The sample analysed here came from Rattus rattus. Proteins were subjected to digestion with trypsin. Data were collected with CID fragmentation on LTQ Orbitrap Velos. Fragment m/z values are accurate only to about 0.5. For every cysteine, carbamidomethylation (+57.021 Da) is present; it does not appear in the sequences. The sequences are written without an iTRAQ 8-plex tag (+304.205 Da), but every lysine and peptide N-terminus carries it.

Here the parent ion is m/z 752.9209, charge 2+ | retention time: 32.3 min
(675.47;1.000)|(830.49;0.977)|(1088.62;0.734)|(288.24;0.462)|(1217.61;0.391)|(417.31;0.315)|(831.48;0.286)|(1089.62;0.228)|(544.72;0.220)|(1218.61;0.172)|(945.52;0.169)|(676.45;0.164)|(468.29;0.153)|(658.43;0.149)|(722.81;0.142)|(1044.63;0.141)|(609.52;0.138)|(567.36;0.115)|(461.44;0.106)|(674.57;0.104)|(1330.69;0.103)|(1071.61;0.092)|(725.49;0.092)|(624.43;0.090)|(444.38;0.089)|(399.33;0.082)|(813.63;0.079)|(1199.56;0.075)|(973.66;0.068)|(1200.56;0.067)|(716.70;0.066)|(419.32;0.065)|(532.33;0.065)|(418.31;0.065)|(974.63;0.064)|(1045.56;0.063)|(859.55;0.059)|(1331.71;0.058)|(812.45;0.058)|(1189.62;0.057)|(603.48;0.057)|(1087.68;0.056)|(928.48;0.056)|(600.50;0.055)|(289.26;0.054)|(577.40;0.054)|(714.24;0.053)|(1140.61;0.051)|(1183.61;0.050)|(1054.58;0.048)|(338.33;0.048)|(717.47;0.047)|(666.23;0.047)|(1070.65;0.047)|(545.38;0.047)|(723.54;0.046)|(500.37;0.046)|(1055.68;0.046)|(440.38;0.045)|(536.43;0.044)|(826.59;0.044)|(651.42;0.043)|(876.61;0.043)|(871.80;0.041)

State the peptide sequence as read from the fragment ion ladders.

The precursor at m/z 752.9209, charge 2+, has a neutral mass of 1503.827 Da.

With water plus a proton (19.018) as the starting point, the y ladder from the C-terminus reads:
y2 288.24: +269.22 = a mass that would fit L/I + R
y3 417.31: +129.07 = E
y4 532.33: +115.02 = D
y ion 830.49: +298.16 = a gap, left open
y ion 945.52: +115.03 = D
y ion 1044.63: +99.11 = V
The last y ion falls 460.20 short of MH+, which corresponds to R with the terminal +304.21

Series: b; read from: N-terminus; start: a proton (1.007):
b1 461.44: +460.43 = R with the terminal +304.21
b3 675.47: +214.03 = a mass that would fit D + V, or L/I + T
b5 859.55: +184.08 = a mass that would fit A + L/I, or P + S
b6 973.66: +114.11 = N
b7 1088.62: +114.96 = D
b8 1217.61: +128.99 = E
b9 1330.69: +113.08 = L/I
Between the last b ion and the whole peptide (MH+ - H2O): 156.13 = R

Reading, N- to C-terminus: RVD{184.08}NDELR (unresolved stretches are given as masses). L = Leu or Ile.

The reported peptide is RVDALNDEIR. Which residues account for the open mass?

184.08 Da is AL, whose residues add up to 184.121.
The whole peptide comes to 1503.831 Da, against 1503.827 measured.

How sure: almost certain
Fragment ions:
- y2, 288.24
- y3-H2O, 399.33
- y3, 417.31
- y3 13C, 418.31
- b1, 461.44
- y4, 532.33
- b8^2, 609.52
- b3-NH3, 658.43
- b3, 675.47
- b3 13C, 676.45
- y7-H2O, 812.45
- y7, 830.49
- y7 13C, 831.48
- b5, 859.55
- y8-NH3, 928.48
- y8, 945.52
- b6, 973.66
- y9, 1044.63
- y9 13C, 1045.56
- b7-H2O, 1070.65
- b7-NH3, 1071.61
- b7, 1088.62
- b7 13C, 1089.62
- b8, 1217.61
- b8 13C, 1218.61
- b9, 1330.69
- b9 13C, 1331.71